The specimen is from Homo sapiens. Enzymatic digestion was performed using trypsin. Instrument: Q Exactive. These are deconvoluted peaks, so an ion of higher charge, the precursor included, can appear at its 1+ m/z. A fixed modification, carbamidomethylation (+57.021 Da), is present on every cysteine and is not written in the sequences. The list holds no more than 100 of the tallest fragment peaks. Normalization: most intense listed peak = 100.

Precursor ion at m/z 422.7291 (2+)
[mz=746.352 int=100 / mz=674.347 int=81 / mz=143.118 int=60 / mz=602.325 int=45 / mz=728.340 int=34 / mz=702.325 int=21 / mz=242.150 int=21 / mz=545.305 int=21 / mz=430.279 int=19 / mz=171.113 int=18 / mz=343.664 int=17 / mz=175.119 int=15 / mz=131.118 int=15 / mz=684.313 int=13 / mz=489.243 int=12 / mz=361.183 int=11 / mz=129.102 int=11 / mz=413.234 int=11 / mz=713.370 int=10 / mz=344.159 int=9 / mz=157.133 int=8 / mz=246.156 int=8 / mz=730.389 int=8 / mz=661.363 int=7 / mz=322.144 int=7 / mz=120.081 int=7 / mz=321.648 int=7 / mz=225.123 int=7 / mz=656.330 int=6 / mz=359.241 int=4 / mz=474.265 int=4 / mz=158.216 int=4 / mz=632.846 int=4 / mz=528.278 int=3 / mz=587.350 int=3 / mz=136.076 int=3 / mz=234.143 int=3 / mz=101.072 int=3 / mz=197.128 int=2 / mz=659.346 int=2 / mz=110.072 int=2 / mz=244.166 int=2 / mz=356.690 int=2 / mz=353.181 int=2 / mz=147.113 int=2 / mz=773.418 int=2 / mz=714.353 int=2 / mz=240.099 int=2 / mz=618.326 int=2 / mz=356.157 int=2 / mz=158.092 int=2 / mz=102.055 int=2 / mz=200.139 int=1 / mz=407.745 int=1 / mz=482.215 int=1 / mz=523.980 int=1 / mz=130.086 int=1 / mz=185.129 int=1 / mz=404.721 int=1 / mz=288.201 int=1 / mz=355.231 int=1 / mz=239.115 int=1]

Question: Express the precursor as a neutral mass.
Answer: 843.444 Da, calculated as (m/z − 1.00728) × 2.

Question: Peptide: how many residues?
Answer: Number of residues: 8.

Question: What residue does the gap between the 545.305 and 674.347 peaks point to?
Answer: The interval measures 129.042 and matches glutamate (E), residue mass 129.043.

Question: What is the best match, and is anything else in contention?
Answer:
1. AVEDAIAR - 0.99

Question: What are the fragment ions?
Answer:
y6 674.347
a2 143.118
y5 545.305
y4 430.279
b2 171.113
y1 175.119
y2 246.156
y3 359.241
y5-NH3 528.278
y7 773.418
y1-NH3 158.092
imm E 102.055

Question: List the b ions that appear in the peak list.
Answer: b2.